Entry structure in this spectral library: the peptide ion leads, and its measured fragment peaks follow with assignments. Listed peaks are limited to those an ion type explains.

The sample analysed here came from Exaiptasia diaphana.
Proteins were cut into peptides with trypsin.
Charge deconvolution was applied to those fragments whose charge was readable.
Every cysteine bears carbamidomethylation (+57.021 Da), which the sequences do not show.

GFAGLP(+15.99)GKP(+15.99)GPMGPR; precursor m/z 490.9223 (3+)
120.081 : 262 (imm(F)), 143.082 : 21 (int P(+15.99)G-CO), 171.077 : 46 (int P(+15.99)G),
177.103 : 309 (a2), 186.124 : 125 (int GK), 205.098 : 132 (b2),
276.135 : 32 (b3), 279.148 : 12 (y5++), 299.172 : 171 (int P(+15.99)GK),
305.162 : 16 (a4), 329.194 : 22 (y3), 333.157 : 18 (b4),
399.171 : 11 (int P(+15.99)GPM), 456.192 : 10 (int P(+15.99)GPMG), 557.287 : 31 (y5),
614.310 : 62 (y6), 710.331 : 38 (y7-NH3), 727.357 : 999 (y7),
855.452 : 55 (y8), 912.474 : 71 (y9), 1025.522 : 342 (y10)
Match confidence: 90%